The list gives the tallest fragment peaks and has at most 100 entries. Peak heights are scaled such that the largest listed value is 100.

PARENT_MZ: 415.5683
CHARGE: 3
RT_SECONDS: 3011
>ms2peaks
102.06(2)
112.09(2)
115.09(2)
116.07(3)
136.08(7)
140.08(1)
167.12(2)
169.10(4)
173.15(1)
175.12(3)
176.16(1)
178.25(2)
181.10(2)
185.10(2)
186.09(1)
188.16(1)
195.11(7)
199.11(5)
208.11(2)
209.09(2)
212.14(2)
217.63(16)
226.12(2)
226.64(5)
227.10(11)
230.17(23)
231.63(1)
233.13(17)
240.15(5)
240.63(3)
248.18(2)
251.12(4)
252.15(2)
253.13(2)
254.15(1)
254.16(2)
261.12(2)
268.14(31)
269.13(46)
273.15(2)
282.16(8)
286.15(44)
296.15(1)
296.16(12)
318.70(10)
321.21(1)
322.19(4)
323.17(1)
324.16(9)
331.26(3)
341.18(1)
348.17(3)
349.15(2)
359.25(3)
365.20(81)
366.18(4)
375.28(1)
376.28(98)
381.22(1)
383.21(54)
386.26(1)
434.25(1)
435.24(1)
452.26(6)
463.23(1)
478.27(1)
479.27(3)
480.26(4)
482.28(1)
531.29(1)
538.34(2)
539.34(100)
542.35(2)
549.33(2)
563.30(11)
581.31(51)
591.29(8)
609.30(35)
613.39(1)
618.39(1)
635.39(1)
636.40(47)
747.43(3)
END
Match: ERPPEPYK(tmt)
Probability correct: 0.99
Lower-ranked matches: -
Mods: a TMT 6/10/11-plex tag on K8 | Chemical formula: C54[13C]4H90N13[15N]O16 | Calculated monoisotopic mass: 1243.6764 Da | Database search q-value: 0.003 | Protein match: Large ribosomal subunit protein uL6 (rplF, B8G1Y1) | Measured neutral mass: 1243.683 Da
Fragment matches:
102.06,a1
112.09,immonium R-NH3
136.08,immonium Y
167.12,int. PP-CO
195.11,int. PP
199.11,int. PE-CO
209.09,int. PE-H2O
227.10,int. PE
230.17,intact tag
231.63,b4-H2O 2+
233.13,int. PY-CO
240.63,b4 2+
254.16,int. RP
261.12,int. PY
268.14,b2-H2O
269.13,b2-NH3
286.15,b2
296.15,b5-H2O 2+
318.70,y3 2+
324.16,int. PPE
359.25,y1-NH3
365.20,b3-H2O
366.18,b3-NH3
376.28,y1
383.21,b3
452.26,a4
463.23,b4-NH3
480.26,b4
539.34,y2
549.33,y7-H2O 2+
581.31,a5
591.29,b5-H2O
609.30,b5
618.39,y3-H2O
636.40,y3
747.43,y4-H2O

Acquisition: Sample organism: Desulfitobacterium hafniense DCB-2. Sample conditions: strain: DCB-2; material: cells; extract: OFF-Gel peptide fraction; fraction: 06. Proteins were cut into peptides with trypsin. The peptide ions were fragmented by HCD; the mass spectrometer was Orbitrap Fusion Lumos.